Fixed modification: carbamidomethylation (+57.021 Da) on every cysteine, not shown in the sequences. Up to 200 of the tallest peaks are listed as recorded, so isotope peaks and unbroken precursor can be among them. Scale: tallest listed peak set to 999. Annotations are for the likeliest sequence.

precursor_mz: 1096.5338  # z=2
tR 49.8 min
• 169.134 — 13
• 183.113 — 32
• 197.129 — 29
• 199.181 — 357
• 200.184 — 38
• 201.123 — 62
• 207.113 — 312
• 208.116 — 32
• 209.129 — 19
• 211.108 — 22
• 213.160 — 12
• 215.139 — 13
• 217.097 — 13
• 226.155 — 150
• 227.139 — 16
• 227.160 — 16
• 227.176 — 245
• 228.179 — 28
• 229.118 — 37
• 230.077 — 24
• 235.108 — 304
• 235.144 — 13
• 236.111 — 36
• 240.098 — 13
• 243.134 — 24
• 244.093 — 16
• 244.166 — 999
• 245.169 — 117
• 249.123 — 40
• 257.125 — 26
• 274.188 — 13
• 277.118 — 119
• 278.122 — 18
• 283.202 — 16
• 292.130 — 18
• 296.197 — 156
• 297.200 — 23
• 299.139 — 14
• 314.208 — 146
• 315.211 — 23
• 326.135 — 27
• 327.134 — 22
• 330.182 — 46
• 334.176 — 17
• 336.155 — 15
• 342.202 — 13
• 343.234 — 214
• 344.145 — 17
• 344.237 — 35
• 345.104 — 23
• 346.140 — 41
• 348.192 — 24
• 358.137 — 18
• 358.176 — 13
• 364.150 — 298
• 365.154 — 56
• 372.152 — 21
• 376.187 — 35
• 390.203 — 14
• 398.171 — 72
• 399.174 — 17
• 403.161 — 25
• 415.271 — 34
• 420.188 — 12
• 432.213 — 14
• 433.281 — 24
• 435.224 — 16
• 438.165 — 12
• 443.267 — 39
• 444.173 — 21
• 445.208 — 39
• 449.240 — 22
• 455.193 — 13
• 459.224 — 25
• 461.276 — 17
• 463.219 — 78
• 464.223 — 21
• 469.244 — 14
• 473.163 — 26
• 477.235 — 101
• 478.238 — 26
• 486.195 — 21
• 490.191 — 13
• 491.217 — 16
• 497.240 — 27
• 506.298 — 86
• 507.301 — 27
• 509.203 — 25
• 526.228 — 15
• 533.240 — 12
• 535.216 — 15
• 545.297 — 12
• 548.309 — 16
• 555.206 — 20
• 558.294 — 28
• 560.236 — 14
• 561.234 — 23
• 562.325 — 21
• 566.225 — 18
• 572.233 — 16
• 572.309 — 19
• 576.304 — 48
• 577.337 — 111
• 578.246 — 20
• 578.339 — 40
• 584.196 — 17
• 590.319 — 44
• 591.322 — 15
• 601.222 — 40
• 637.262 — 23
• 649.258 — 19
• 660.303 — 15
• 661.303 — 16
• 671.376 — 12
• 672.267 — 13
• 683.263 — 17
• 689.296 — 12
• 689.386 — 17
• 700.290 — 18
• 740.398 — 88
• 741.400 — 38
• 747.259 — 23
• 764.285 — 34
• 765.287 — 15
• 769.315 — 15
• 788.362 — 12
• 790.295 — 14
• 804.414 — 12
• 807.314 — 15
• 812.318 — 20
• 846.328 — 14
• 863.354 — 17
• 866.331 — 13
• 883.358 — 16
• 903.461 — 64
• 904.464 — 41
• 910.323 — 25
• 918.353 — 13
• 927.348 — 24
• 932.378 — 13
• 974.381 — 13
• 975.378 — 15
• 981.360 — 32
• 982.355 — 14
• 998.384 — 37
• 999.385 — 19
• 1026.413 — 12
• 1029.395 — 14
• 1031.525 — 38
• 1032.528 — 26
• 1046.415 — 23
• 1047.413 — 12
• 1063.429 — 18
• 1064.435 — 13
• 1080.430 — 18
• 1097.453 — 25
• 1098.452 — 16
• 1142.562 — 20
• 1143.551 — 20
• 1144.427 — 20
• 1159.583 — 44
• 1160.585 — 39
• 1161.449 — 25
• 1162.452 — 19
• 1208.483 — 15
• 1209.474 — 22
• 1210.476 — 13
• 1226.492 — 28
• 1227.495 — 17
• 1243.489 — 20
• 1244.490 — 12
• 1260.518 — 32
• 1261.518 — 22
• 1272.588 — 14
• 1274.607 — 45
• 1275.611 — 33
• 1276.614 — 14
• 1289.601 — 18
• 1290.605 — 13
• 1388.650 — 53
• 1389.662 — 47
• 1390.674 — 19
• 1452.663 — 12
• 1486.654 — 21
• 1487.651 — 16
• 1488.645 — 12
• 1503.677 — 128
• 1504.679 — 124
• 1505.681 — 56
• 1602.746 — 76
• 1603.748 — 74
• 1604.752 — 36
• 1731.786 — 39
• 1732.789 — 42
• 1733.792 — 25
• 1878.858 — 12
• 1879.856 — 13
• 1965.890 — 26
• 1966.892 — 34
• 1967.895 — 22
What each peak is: 244.166 (y2), 343.234 (y3), 506.298 (y4), 577.337 (y5), 740.398 (y6), 903.461 (y7), 1031.525 (y8), 1159.583 (y9), 1274.607 (y10), 1388.650 (y11), 1503.677 (y12), 1602.746 (y13), 1731.786 (y14), 1878.858 (y15), 1965.890 (y16), 227.176 (b2), 314.208 (b3), 461.276 (b4), 590.319 (b5), 689.386 (b6), 804.414 (b7), 1289.601 (b11), 1452.663 (b12), 226.155 (y2-H2O), 227.139 (y2-NH3), 1142.562 (y9-NH3), 1486.654 (y12-NH3), 296.197 (b3-H2O), 443.267 (b4-H2O), 572.309 (b5-H2O), 671.376 (b6-H2O), 199.181 (a2), 433.281 (a4), 562.325 (a5), 169.134 (int VP-CO), 183.113 (int IS-H2O), 197.129 (int VP), 201.123 (int IS), 207.113 (int SF-CO), 211.108 (int EV-H2O), 217.097 (int SF-H2O), 229.118 (int EV), 230.077 (int DN), 235.108 (int SF), 244.093 (int DQ), 249.123 (int FE-CO), 257.125 (int QQ), 277.118 (int FE), 292.130 (int QY), 299.139 (int YY-CO), 326.135 (int EVD-H2O), 327.134 (int YY), 330.182 (int ISF-H2O), 334.176 (int AYV), 344.145 (int EVD), 345.104 (int DND), 346.140 (int SFE-H2O), 348.192 (int ISF), 358.137 (int NDQ), 358.176 (int FEV-H2O), 364.150 (int SFE), 372.152 (int DQQ), 376.187 (int FEV), 398.171 (int YYA), 420.188 (int QQY), 444.173 (int VDND), 455.193 (int QYY), 463.219 (int SFEV), 473.163 (int DNDQ), 477.235 (int ISFE), 486.195 (int NDQQ), 491.217 (int FEVD), 497.240 (int YAYV), 526.228 (int QYYA), 535.216 (int DQQY), 561.234 (int YYAY), 200.184 (a2 isotope), 208.116 (int SF-CO isotope), 227.160 (y2-H2O isotope), 228.179 (b2 isotope), 236.111 (int SF isotope), 245.169 (y2 isotope), 278.122 (int FE isotope), 297.200 (b3-H2O isotope), 315.211 (b3 isotope), 344.237 (y3 isotope), 365.154 (int SFE isotope), 399.174 (int YYA isotope), 464.223 (int SFEV isotope), 478.238 (int ISFE isotope), 507.301 (y4 isotope), 578.339 (y5 isotope), 591.322 (b5 isotope), 741.400 (y6 isotope), 904.464 (y7 isotope), 1032.528 (y8 isotope), 1160.585 (y9 isotope), 1275.611 (y10 isotope), 1276.614 (y10 2nd isotope), 1290.605 (b11 isotope), 1389.662 (y11 isotope), 1390.674 (y11 2nd isotope), 1487.651 (y12-NH3 isotope), 1488.645 (y12-NH3 2nd isotope), 1504.679 (y12 isotope), 1505.681 (y12 2nd isotope), 1603.748 (y13 isotope), 1604.752 (y13 2nd isotope), 1732.789 (y14 isotope), 1733.792 (y14 2nd isotope), 1879.856 (y15 isotope), 1966.892 (y16 isotope), 1967.895 (y16 2nd isotope)
Best hit: LISFEVDNDQQYYAYVPK
Chance of being right: 0.99
Modified residues: none; Molecular formula: C102H146N22O32; Share of listed intensity explained: 81%; Cleavages seen: 15 of 17

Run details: Conditions of this sample: organism: SEM1b microbial consortium (Ruminiclostridium thermocellum, Coprothermobacter proteolyticus, Methanothermobacter thermautotrophicus and others); material: cells from culture; medium: spruce cellulose medium; time: 23 h. Protein digestion was performed with trypsin. How were the spectra acquired? On Q Exactive, using HCD.